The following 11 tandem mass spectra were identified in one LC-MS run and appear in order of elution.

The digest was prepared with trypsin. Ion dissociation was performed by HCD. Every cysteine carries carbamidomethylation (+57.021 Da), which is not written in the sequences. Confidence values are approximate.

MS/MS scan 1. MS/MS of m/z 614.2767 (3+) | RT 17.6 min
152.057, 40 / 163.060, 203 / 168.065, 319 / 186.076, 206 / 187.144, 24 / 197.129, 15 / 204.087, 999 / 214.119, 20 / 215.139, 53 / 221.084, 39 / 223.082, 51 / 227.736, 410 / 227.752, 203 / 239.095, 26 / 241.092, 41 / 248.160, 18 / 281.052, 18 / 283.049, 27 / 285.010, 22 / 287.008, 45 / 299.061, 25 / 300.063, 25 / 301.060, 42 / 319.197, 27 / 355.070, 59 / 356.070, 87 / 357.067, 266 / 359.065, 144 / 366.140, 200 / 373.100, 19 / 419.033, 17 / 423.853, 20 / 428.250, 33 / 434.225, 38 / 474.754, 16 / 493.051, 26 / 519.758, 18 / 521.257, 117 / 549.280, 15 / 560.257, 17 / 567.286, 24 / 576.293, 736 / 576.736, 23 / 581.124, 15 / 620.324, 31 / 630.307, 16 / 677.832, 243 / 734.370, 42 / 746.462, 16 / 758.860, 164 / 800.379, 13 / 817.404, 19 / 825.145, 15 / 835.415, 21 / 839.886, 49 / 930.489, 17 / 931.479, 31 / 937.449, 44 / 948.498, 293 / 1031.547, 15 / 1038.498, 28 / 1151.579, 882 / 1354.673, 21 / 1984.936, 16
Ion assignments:
248.160 y2
319.197 y3
434.225 y4
521.257 y5
620.324 y6
734.370 y7
835.415 y8
215.139 b2
428.250 b4
630.307 b6
817.404 y8-H2O
197.129 b2-H2O
187.144 a2
168.065 HexNAc-2H2O oxonium
186.076 HexNAc-H2O oxonium
204.087 HexNAc oxonium
366.140 HexHexNAc oxonium
474.754 Y0(2+)
560.257 Y4(3+)
576.293 Y1(2+)
677.832 Y2(2+)
758.860 Y3(2+)
839.886 Y4(2+)
948.498 Y0
1151.579 Y1
214.119 int NV
Match: ITN(HexNAc2Hex3)VSDATK
Certainty: 0.90

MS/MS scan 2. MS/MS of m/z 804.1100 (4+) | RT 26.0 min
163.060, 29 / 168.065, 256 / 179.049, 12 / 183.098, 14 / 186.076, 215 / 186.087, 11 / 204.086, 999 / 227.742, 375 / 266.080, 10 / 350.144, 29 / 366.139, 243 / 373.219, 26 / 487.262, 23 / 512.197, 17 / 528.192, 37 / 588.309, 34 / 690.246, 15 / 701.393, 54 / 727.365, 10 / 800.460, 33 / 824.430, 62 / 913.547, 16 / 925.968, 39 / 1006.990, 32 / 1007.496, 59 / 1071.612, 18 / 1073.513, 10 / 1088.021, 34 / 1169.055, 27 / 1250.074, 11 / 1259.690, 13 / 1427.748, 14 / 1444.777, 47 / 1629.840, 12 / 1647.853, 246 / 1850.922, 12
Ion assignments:
373.219 y3
487.262 y4
588.309 y5
701.393 y6
800.460 y7
913.547 y8
1071.612 y10
1259.690 y12
186.087 b2
727.365 b8-NH3
168.065 HexNAc-2H2O oxonium
186.076 HexNAc-H2O oxonium
204.086 HexNAc oxonium
366.139 HexHexNAc oxonium
512.197 HexHexNAcFuc oxonium
528.192 Hex2HexNAc oxonium
824.430 Y1(2+)
925.968 Y2(2+)
1006.990 Y3(2+)
1088.021 Y4(2+)
1169.055 Y5(2+)
1444.777 Y0
1647.853 Y1
1850.922 Y2
1007.496 Y3(2+) isotope
Match: AN(HexNAc4Hex5Fuc1)STGTLVITNPTR
Certainty: 0.90

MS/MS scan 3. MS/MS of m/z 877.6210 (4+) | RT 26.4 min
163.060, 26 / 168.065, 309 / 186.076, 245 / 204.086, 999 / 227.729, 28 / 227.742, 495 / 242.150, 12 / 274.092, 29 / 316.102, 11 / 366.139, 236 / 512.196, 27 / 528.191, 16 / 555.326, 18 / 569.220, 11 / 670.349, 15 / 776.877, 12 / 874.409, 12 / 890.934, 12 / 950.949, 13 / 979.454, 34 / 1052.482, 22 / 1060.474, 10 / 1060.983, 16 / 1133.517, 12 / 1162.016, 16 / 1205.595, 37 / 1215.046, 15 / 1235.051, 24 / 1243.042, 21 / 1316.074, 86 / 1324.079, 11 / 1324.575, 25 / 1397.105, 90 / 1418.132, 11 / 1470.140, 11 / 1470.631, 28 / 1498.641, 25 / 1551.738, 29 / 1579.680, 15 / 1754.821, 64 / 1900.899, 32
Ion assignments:
555.326 y5
670.349 y6
242.150 b2
168.065 HexNAc-2H2O oxonium
186.076 HexNAc-H2O oxonium
204.086 HexNAc oxonium
366.139 HexHexNAc oxonium
512.196 HexHexNAcFuc oxonium
528.191 Hex2HexNAc oxonium
950.949 Y1+Fuc(2+)
979.454 Y2(2+)
1052.482 Y2+Fuc(2+)
1060.474 Y3(2+)
1551.738 Y0
1754.821 Y1
1900.899 Y1+Fuc
1060.983 Y3(2+) isotope
Match: IQDFNYTDHTLGK, glycosylated (about 1956 Da of glycan, composition uncertain)
Certainty: 0.90

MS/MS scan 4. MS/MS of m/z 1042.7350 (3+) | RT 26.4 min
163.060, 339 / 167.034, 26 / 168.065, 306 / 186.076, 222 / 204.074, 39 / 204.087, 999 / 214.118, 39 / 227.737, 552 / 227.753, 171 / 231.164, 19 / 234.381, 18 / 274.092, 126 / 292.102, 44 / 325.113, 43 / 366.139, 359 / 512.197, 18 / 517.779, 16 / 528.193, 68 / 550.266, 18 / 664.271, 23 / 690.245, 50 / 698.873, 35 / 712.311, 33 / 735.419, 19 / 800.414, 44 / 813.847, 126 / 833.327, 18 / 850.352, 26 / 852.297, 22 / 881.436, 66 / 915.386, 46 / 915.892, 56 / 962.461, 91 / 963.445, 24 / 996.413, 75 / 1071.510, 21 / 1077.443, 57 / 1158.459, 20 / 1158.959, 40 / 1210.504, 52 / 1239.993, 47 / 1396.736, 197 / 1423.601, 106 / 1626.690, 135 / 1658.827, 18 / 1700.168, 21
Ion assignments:
664.271 y5
850.352 y6
963.445 y7
1210.504 y9
214.118 b2
833.327 y6-NH3
168.065 HexNAc-2H2O oxonium
186.076 HexNAc-H2O oxonium
204.087 HexNAc oxonium
366.139 HexHexNAc oxonium
528.193 Hex2HexNAc oxonium
712.311 Y0(2+)
813.847 Y1(2+)
915.386 Y2(2+)
996.413 Y3(2+)
1077.443 Y4(2+)
1158.459 Y5(2+)
1423.601 Y0
1626.690 Y1
915.892 Y2(2+) isotope
1158.959 Y5(2+) isotope
Match: NVSCLWCNENK with an N-glycan of about 1703 Da, composition not settled
Certainty: 0.90

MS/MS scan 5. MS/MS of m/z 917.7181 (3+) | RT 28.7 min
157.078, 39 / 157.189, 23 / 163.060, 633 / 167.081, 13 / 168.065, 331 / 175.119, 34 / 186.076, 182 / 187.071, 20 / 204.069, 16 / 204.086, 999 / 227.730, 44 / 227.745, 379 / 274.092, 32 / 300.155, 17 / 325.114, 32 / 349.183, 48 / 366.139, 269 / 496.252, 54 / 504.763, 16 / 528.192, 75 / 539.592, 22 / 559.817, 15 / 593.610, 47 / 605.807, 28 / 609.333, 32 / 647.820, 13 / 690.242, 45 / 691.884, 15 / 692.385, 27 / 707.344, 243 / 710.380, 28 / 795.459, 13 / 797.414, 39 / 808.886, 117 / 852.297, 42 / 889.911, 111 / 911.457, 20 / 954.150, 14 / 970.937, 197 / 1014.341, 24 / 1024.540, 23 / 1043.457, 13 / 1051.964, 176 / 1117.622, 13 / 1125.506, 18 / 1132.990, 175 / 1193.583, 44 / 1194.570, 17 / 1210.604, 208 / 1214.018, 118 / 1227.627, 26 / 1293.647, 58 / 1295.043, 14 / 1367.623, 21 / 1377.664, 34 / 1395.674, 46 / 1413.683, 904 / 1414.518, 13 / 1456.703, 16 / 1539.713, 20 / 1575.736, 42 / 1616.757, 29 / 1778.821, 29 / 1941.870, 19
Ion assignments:
175.119 y1
349.183 y3
496.252 y4
609.333 y5
710.380 y6
797.414 y7
911.457 y8
1024.540 y9
187.071 b2
300.155 b3
168.065 HexNAc-2H2O oxonium
186.076 HexNAc-H2O oxonium
204.086 HexNAc oxonium
366.139 HexHexNAc oxonium
528.192 Hex2HexNAc oxonium
539.592 Y2(3+)
593.610 Y3(3+)
605.807 Y0(2+)
707.344 Y1(2+)
808.886 Y2(2+)
889.911 Y3(2+)
970.937 Y4(2+)
1051.964 Y5(2+)
1210.604 Y0
1413.683 Y1
1616.757 Y2
1778.821 Y3
Match: GELN(HexNAc2Hex7)STLFSSR
Certainty: 0.90

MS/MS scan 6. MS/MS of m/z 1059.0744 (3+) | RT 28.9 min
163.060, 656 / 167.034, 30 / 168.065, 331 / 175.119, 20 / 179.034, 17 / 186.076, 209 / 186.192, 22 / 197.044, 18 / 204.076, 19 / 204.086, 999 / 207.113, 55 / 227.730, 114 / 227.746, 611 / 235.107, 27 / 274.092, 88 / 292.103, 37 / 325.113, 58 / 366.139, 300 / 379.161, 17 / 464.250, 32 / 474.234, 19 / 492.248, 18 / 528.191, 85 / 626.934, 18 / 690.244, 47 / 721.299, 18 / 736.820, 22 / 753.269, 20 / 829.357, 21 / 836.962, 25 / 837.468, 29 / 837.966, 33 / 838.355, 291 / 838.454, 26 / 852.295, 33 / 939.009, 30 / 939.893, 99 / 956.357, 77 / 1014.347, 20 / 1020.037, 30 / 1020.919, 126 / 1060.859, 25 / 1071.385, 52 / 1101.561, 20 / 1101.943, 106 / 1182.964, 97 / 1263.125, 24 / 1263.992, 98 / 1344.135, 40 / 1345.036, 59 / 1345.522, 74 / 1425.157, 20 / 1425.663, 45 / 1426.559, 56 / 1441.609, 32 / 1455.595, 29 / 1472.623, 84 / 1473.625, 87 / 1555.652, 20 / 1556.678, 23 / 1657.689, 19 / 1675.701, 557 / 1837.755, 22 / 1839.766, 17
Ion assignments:
175.119 y1
753.269 y6
235.107 b2
379.161 b4
492.248 b5
474.234 b5-H2O
207.113 a2
464.250 a5
168.065 HexNAc-2H2O oxonium
186.076 HexNAc-H2O oxonium
204.086 HexNAc oxonium
366.139 HexHexNAc oxonium
528.191 Hex2HexNAc oxonium
626.934 Y2(3+)
736.820 Y0(2+)
838.355 Y1(2+)
939.893 Y2(2+)
1020.919 Y3(2+)
1101.943 Y4(2+)
1182.964 Y5(2+)
1472.623 Y0
1675.701 Y1
1473.625 Y0 isotope
Match: SFSGLLDCGNCSR carrying about 1703 Da of N-glycan of unsettled composition
Certainty: 0.90

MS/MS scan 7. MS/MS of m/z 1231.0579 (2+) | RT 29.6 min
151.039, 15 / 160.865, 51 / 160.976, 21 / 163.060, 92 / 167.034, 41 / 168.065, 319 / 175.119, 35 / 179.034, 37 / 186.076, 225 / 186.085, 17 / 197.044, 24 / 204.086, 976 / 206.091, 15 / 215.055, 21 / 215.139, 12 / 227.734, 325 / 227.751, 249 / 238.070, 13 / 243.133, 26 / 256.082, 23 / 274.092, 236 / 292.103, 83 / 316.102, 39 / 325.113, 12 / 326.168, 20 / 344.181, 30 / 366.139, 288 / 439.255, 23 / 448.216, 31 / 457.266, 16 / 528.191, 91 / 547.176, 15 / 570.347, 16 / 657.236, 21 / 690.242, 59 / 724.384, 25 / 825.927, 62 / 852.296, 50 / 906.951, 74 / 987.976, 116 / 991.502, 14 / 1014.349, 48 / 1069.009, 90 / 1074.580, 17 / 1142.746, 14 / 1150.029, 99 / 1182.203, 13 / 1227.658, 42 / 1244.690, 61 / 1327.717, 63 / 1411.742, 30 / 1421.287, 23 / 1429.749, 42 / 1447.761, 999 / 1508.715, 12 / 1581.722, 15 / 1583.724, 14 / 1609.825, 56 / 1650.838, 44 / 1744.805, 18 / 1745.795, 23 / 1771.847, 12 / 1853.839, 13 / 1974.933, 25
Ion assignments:
175.119 y1
448.216 y4
243.133 b2
344.181 b3
457.266 b4
570.347 b5
326.168 b3-H2O
439.255 b4-H2O
215.139 a2
168.065 HexNAc-2H2O oxonium
186.076 HexNAc-H2O oxonium
204.086 HexNAc oxonium
366.139 HexHexNAc oxonium
528.191 Hex2HexNAc oxonium
724.384 Y1(2+)
825.927 Y2(2+)
906.951 Y3(2+)
987.976 Y4(2+)
1069.009 Y5(2+)
1244.690 Y0
1447.761 Y1
1650.838 Y2
1974.933 Y4
Match: IETILLNGTDR with an N-glycan of about 1216 Da, composition not settled
Certainty: 0.90

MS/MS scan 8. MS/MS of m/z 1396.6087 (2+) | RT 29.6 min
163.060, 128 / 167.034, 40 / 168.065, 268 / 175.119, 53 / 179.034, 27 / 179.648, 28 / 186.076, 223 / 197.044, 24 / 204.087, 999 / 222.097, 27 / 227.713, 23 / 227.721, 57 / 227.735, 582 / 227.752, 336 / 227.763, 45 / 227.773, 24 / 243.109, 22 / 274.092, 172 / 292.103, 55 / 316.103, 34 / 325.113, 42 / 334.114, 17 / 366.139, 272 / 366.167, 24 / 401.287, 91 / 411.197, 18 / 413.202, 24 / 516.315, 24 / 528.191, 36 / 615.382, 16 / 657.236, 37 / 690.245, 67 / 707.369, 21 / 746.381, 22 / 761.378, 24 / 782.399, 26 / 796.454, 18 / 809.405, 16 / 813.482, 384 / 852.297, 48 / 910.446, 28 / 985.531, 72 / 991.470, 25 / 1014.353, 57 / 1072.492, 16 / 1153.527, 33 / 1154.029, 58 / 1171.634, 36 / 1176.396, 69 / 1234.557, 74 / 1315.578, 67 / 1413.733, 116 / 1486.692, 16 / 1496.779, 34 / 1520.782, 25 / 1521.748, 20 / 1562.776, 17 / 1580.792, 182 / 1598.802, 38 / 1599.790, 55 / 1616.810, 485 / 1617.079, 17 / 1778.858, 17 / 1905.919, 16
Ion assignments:
175.119 y1
401.287 y3
516.315 y4
615.382 y5
813.482 y7
985.531 y9
1171.634 y11
243.109 b2
796.454 y7-NH3
411.197 b4-H2O
168.065 HexNAc-2H2O oxonium
186.076 HexNAc-H2O oxonium
204.087 HexNAc oxonium
366.139 HexHexNAc oxonium
528.191 Hex2HexNAc oxonium
707.369 Y0(2+)
910.446 Y2(2+)
991.470 Y3(2+)
1153.527 Y5(2+)
1413.733 Y0
1616.810 Y1
413.202 int DPTV
1154.029 Y5(2+) isotope
Match: NQSVGDPTVDLIR carrying about 1378 Da of N-glycan of unsettled composition
Certainty: 0.90

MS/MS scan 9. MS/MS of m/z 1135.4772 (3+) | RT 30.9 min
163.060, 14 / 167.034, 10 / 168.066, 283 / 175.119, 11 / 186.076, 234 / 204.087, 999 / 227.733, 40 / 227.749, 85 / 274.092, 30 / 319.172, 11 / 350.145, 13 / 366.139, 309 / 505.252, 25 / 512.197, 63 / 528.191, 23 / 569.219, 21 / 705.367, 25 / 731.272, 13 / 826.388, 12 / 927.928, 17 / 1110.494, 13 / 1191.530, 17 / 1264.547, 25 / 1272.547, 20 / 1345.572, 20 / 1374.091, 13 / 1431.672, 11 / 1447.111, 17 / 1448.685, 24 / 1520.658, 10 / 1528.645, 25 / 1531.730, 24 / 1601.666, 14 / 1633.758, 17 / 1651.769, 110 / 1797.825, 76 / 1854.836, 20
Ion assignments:
175.119 y1
319.172 y3
505.252 y4
705.367 y6
168.066 HexNAc-2H2O oxonium
186.076 HexNAc-H2O oxonium
204.087 HexNAc oxonium
366.139 HexHexNAc oxonium
512.197 HexHexNAcFuc oxonium
528.191 Hex2HexNAc oxonium
826.388 Y1(2+)
927.928 Y2(2+)
1448.685 Y0
1651.769 Y1
1797.825 Y1+Fuc
1854.836 Y2
Match: ETWNNVTVWGSR plus an N-glycan near 1956 Da; its composition is open
Certainty: 0.90

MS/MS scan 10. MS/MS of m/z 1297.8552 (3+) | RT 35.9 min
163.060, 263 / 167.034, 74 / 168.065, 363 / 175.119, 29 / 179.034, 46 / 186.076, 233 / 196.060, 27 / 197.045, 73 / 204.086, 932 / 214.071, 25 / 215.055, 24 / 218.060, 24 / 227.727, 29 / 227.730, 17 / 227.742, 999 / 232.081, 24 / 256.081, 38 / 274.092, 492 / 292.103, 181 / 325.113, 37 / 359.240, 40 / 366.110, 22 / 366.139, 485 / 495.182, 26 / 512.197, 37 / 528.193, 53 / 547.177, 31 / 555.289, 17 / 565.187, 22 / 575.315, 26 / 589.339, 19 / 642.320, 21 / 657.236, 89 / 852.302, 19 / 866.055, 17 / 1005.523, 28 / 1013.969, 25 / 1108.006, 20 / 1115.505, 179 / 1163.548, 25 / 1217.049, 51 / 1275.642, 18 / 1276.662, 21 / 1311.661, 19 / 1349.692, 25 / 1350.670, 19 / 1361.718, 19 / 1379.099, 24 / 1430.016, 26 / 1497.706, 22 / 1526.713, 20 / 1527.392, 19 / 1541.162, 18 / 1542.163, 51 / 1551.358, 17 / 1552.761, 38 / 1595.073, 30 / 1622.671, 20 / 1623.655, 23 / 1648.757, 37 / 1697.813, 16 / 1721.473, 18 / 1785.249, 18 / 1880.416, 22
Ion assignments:
175.119 y1
359.240 y3
575.315 y5
1349.692 y12
218.060 b2
168.065 HexNAc-2H2O oxonium
186.076 HexNAc-H2O oxonium
204.086 HexNAc oxonium
366.139 HexHexNAc oxonium
528.193 Hex2HexNAc oxonium
1013.969 Y0(2+)
1115.505 Y1(2+)
1217.049 Y2(2+)
1379.099 Y4(2+)
Match: GCMESINYNGVNITDLAR with an N-glycan of about 1865 Da, composition not settled
Certainty: 0.90

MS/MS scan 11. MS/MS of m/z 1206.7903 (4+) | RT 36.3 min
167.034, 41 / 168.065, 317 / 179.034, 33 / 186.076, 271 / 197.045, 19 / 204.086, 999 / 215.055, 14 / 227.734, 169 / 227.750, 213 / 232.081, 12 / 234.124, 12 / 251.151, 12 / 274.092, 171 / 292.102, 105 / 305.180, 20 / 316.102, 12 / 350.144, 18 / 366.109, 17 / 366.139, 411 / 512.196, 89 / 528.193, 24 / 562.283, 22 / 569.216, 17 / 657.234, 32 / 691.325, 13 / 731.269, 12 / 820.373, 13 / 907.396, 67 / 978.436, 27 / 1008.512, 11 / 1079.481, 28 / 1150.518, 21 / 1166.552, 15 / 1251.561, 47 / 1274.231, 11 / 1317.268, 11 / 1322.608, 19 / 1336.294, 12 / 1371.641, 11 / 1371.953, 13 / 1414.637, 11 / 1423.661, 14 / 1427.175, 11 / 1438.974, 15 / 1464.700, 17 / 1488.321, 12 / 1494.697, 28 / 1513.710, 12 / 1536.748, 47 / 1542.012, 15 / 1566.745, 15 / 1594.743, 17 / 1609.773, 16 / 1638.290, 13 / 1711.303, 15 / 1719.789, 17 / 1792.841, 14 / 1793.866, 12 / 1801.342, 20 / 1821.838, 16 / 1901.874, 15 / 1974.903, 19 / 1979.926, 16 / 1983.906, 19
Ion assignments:
305.180 y3
562.283 y5
691.325 y6
820.373 y7
907.396 y8
978.436 y9
1079.481 y10
1150.518 y11
1251.561 y12
1322.608 y13
1423.661 y14
1494.697 y15
1793.866 y18
1979.926 y20
251.151 b2
168.065 HexNAc-2H2O oxonium
186.076 HexNAc-H2O oxonium
204.086 HexNAc oxonium
274.092 NeuAc-H2O oxonium
292.102 NeuAc oxonium
366.139 HexHexNAc oxonium
528.193 Hex2HexNAc oxonium
657.234 HexHexNAcNeuAc oxonium
1536.748 Y1(2+)
1638.290 Y2(2+)
Match: LHPNVTLDGESLVATATATASEEQEGTK carrying about 1955 Da of N-glycan of unsettled composition
Certainty: 0.90